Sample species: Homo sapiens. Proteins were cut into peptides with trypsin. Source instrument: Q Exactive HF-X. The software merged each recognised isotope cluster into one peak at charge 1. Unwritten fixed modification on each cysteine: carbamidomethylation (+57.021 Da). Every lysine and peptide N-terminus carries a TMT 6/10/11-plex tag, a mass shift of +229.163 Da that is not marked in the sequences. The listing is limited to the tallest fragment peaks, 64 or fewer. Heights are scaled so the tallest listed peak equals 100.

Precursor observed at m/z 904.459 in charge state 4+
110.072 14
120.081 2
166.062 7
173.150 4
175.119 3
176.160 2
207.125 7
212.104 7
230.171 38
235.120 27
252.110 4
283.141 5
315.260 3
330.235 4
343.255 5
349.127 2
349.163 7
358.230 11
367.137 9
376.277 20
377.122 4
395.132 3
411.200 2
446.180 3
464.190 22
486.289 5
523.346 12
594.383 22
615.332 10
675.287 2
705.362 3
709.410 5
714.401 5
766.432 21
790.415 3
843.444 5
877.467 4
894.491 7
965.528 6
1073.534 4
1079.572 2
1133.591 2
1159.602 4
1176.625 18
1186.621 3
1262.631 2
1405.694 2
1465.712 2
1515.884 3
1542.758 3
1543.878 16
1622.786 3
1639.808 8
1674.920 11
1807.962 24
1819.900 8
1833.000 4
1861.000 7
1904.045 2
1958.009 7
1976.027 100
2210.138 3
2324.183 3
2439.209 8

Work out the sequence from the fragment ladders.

The 4+ precursor ion, m/z 904.459, has neutral mass 3613.807 Da.

Starting from water plus a proton (19.018), the y series reads from the C-terminus:
y1 376.277: +357.259 = K(+229.16)
y2 523.346: +147.069 = F
y3 594.383: +71.037 = A
y4 709.410: +115.027 = D
y5 766.432: +57.022 = G
y6 894.491: +128.059 = Q
y7 965.528: +71.037 = A
y8 1079.572: +114.044 = N
y9 1176.625: +97.053 = P
y11 1405.694: +229.069 = a gap that fits D + N (order open)
y12 1542.758: +137.064 = H
y13 1639.808: +97.050 = P
MH+ exceeds the last y ion by 1975.01, corresponding to a stretch that the mass alone does not identify

With a proton (1.007) as the starting point, the b ladder from the N-terminus reads:
b1 358.230: +357.223 = Q with the terminal +229.16
b2 486.289: +128.059 = Q
b3 615.332: +129.043 = E
b4 714.401: +99.069 = V
b5 843.444: +129.043 = E
b7 1073.534: +230.090 = a gap that fits E + T, or M + V (order open)
b8 1186.621: +113.087 = L/I
b9 1543.878: +357.257 = K(+229.16)
b10 1674.920: +131.042 = M
b11 1861.000: +186.080 = W
b12 1976.027: +115.027 = D
b14 2210.138: +234.111 = a gap that fits A + Y, or F + S, or H + P (order open)
b15 2324.183: +114.045 = N
b16 2439.209: +115.026 = D

Partial sequence: QQEVE(230.090 Da)LKMWDPHNDPNAQGDAFK. L stands for leucine or isoleucine, which have the same mass.

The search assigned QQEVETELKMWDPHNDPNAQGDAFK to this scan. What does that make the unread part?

- TE: calculated 230.090, observed 230.090
The whole peptide comes to 3613.808 Da, against 3613.807 measured.

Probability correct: 0.99
Peaks accounted for: 376.277 -> y1; 523.346 -> y2; 594.383 -> y3; 709.410 -> y4; 766.432 -> y5; 894.491 -> y6; 965.528 -> y7; 1079.572 -> y8; 1176.625 -> y9; 1405.694 -> y11; 1542.758 -> y12; 1639.808 -> y13; 358.230 -> b1; 486.289 -> b2; 615.332 -> b3; 714.401 -> b4; 843.444 -> b5; 1073.534 -> b7; 1186.621 -> b8; 1543.878 -> b9; 1674.920 -> b10; 1861.000 -> b11; 1976.027 -> b12; 2210.138 -> b14; 2324.183 -> b15; 2439.209 -> b16; 877.467 -> y6-NH3; 1159.602 -> y9-NH3; 1622.786 -> y13-NH3; 1958.009 -> b12-H2O; 330.235 -> a1; 1515.884 -> a9; 1833.000 -> a11; 207.125 -> internal PH-CO; 212.104 -> internal PN; 235.120 -> internal PH; 252.110 -> internal HN; 283.141 -> internal PNA; 349.163 -> internal PHN; 367.137 -> internal HND; 411.200 -> internal PNAQ; 464.190 -> internal DPHN; 675.287 -> internal PHNDPN; 790.415 -> internal KMWD; 110.072 -> imm H; 120.081 -> imm F; 230.171 -> intact tag